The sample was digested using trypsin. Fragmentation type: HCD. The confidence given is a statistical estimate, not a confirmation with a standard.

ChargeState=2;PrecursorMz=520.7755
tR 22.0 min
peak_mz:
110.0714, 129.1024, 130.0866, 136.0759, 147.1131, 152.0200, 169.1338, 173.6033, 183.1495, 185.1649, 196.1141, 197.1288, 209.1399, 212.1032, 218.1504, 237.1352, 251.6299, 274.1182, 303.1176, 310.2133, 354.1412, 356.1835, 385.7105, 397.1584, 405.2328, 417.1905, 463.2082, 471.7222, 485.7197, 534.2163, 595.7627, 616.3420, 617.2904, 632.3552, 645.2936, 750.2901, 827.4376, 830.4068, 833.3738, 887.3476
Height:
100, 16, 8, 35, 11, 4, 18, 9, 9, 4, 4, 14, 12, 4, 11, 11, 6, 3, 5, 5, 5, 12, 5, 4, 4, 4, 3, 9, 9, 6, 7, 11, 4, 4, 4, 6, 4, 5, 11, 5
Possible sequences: {"PLNVYGYSK": "more likely than not"}
Observed mass: 1039.536 Da
Peak identities:
ion	m/z
immonium Y	136.0759
y1-H2O	129.1024
y1	147.1131
a2	183.1495
y1-NH3	130.0866
y7	830.4068
y5	617.2904